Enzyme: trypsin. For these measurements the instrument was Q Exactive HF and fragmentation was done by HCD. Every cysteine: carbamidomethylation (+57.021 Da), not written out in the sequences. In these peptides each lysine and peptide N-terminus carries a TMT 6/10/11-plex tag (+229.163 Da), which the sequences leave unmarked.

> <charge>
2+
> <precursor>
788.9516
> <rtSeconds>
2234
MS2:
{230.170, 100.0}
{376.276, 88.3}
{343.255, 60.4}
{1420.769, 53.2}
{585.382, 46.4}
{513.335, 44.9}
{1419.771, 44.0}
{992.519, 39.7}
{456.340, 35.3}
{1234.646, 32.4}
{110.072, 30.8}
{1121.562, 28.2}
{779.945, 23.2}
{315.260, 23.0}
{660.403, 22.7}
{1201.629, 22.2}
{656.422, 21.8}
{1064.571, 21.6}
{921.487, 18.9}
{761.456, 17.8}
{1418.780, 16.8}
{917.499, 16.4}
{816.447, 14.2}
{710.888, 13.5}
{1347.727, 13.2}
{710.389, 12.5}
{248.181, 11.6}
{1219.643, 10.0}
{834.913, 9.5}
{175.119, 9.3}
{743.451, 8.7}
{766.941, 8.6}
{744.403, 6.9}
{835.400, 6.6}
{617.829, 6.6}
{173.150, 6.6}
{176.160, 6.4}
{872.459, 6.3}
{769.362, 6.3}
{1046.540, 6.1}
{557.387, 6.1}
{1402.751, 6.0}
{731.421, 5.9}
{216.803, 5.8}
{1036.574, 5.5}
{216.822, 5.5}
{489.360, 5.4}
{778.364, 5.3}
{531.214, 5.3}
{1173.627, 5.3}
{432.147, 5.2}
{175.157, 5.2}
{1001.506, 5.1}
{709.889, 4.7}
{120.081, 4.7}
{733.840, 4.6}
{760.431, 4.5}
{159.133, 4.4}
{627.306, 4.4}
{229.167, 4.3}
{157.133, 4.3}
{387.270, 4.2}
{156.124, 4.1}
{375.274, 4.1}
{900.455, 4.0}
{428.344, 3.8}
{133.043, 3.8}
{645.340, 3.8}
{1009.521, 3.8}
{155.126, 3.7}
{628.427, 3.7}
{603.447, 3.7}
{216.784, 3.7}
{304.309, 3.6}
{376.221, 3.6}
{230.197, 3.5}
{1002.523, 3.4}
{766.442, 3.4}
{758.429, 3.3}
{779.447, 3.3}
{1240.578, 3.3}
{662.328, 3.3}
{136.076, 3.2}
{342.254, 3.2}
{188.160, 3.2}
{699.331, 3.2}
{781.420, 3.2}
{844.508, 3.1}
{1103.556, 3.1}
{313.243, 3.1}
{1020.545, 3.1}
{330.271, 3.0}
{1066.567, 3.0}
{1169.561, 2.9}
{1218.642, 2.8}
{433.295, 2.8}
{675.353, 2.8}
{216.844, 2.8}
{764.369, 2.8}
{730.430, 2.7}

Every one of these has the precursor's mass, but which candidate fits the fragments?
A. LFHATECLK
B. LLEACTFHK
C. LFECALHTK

Answer: B, LLEACTFHK.

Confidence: confident
Peak labels: 230.170: tag ion, 376.276: y1, 343.255: b1, 585.382: b3, 513.335: y2, 992.519: y6, 456.340: b2, 1234.646: y8, 110.072: H immonium, 1121.562: y7, 779.945: precursor-H2O++, 315.260: a1, 660.403: y3, 1201.629: b8, 656.422: b4, 1064.571: b7, 921.487: y5, 761.456: y4, 917.499: b6, 816.447: b5, 617.829: y8++, 557.387: a3, 1036.574: a7, 1173.627: a8, 120.081: F immonium, 428.344: a2, 133.043: C(cam) immonium, 628.427: a4, 1103.556: y7-H2O